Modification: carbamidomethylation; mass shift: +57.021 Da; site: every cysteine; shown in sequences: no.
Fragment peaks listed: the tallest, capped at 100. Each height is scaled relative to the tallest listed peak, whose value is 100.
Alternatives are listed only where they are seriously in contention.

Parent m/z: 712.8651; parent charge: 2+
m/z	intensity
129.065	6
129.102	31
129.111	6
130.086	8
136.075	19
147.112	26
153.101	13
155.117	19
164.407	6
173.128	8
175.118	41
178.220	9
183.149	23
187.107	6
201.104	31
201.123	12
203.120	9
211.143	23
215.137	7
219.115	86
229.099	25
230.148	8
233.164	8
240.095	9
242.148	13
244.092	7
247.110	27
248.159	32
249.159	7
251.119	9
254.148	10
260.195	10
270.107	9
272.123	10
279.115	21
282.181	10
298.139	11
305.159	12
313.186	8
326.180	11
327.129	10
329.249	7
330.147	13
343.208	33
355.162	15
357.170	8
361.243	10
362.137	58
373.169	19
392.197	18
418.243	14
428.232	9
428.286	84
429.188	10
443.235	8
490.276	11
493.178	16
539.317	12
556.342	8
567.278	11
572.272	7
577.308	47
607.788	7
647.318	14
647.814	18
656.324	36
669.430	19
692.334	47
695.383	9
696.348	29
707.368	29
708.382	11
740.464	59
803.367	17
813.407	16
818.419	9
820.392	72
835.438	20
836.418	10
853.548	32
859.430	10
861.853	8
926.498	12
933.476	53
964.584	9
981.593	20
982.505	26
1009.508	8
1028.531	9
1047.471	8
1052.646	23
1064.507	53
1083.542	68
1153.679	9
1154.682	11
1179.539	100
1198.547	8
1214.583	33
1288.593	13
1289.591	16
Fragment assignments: 129.102: y1-H2O | 130.086: y1-NH3 | 147.112: y1 | 183.149: a2 | 211.143: b2 | 230.148: y2-H2O | 248.159: y2 | 330.147: internal PMT | 361.243: y3 | 443.235: b4 | 607.788: y10^2 | 647.318: y11-H2O^2 | 647.814: y11-NH3^2 | 656.324: y11^2 | 707.368: y6 | 818.419: y7-NH3 | 835.438: y7 | 982.505: y8 | 1047.471: b9-NH3 | 1083.542: y9 | 1214.583: y10
Hits:
  LPMTFQSCVITK | 99%
Share of listed intensity explained: 22%
From protein: Thrombospondin type-1 domain-containing protein 7A (THSD7A, Q9UPZ6)
Residues: 348-359
Species: Homo sapiens

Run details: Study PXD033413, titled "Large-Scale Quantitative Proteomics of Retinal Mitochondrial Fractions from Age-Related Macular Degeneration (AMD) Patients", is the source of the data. The sample originates from Homo sapiens. Conditions of this sample: material: retinal pigment epithelium, organelle-enriched fraction; clinical group: early AMD (Minnesota Grading System stage 2). Protein digestion was performed with trypsin. Recorded on Orbitrap Fusion Lumos.